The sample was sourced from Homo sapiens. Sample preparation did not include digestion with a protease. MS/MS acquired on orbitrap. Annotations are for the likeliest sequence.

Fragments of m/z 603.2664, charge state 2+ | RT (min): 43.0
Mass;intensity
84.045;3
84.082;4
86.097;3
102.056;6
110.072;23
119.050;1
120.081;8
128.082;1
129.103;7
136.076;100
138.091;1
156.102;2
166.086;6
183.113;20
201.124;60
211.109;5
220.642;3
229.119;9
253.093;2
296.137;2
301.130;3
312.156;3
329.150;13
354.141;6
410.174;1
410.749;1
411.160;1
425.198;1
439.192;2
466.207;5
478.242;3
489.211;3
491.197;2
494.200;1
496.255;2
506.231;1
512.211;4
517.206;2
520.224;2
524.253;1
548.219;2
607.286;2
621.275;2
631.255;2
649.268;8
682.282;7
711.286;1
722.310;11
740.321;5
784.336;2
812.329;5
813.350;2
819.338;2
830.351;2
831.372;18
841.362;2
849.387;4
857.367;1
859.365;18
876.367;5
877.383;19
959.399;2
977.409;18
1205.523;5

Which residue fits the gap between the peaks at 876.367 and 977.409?
The peaks are 101.042 apart, matching threonine (T) with residue mass 101.048.

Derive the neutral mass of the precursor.
Using (m/z − 1.00728) × 2, the mass is 1204.518 Da.

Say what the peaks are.
166.086 y1
329.150 y2
466.207 y3
682.282 y5
819.338 y6
410.174 y6++
876.367 y7
977.409 y8
489.211 y8++
229.119 b2
524.253 b5
740.321 b7
877.383 b8
439.192 b8++
959.399 y8-H2O
211.109 b2-H2O
312.156 b3-H2O
506.231 b5-H2O
607.286 b6-H2O
722.310 b7-H2O
859.365 b8-H2O
102.056 a1
201.124 a2
496.255 a5
849.387 a8
1205.523 prec
253.093 int(DH)
296.137 int(TGH)
301.130 int(HY)
354.141 int(HTD)
411.160 int(GHTD)
491.197 int(HTDH)
517.206 int(TDHY)
84.045 immonium E-H2O
110.072 immonium H
120.081 immonium F
136.076 immonium Y

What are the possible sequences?
1) EVTGHTDHYF 99%

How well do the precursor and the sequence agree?
Calculated m/z 603.2647 implies an error of +2.8 ppm.

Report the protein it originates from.
Cadherin EGF LAG seven-pass G-type receptor 3 (CELSR3, Q9NYQ7), residues 2214 to 2223.

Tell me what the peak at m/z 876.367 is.
That peak, m/z 876.367, is y7: the last 7 residues (GHTDHYF), charge 1+.